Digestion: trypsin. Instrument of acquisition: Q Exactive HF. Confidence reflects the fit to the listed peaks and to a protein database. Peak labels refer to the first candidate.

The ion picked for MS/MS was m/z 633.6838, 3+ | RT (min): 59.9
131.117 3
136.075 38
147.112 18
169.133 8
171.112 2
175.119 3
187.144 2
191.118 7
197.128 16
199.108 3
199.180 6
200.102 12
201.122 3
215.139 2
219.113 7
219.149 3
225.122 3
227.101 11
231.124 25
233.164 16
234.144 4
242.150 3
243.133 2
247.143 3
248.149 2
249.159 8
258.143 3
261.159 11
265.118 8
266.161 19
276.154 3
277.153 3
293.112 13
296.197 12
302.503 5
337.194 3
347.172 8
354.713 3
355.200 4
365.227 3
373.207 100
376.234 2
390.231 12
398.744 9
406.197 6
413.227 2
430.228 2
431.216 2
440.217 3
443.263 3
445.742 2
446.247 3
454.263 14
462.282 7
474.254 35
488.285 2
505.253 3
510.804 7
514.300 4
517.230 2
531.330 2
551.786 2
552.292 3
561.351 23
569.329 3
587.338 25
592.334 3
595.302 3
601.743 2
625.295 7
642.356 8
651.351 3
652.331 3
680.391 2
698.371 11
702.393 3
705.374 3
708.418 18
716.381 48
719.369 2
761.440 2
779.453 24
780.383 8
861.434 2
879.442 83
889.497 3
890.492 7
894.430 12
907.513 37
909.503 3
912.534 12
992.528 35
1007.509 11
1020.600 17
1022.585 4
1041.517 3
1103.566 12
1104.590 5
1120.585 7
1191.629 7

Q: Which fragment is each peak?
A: y1 (147.11), y2 (276.15), y3 (373.21), y4 (474.25), y5 (587.34), y6 (716.38), y7 (879.44), y8 (992.53), y9 (1120.59), y10 (1191.63), b2 (266.16), b4 (462.28), b5 (561.35), b6 (708.42), b6 2+ (354.71), b7 (779.45), b7 2+ (390.23), b8 (907.51), b8 2+ (454.26), b9 (1020.60), b9 2+ (510.80), b10 2+ (592.33), y2-H2O (258.14), y3-H2O (355.20), y5-H2O (569.33), y6-H2O (698.37), y7-H2O (861.43), y7-H2O 2+ (431.22), y9-NH3 (1103.57), y9-H2O 2+ (551.79), b2-H2O (248.15), b7-H2O (761.44), b8-H2O (889.50), b8-NH3 (890.49), b8-NH3 2+ (445.74), int. PV-CO (169.13), int. TP-CO (171.11), int. LT-CO (187.14), int. FA-CO (191.12), int. PV (197.13), int. TP (199.11), int. AQ (200.10), int. LT (215.14), int. FA (219.11), int. VF-CO (219.15), int. EL-H2O (225.12), int. PE (227.10), int. QL (242.15), int. EL (243.13), int. VF (247.14), int. LY-CO (249.16), int. YE-CO (265.12), int. LY (277.15), int. YE (293.11), int. PVV (296.20), int. FAQ (347.17), int. LYE (406.20), int. PVVF (443.26), int. PVVFA (514.30), int. PVVFAQ (642.36), Y immonium (136.08), y9-H2O 2+ isotope (552.29)

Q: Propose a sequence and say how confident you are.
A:
1) KHPVVFAQLYELTPEK (prob. 0.99)

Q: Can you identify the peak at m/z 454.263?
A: The peak at m/z 454.263 belongs to b8 2+, i.e. the first 8 residues (KHPVVFAQ), charge 2+.

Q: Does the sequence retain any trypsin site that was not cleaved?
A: The peptide has 1, after K1.

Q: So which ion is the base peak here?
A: m/z 373.207 is labelled y3, which refers to the last 3 residues (PEK), charge 1+.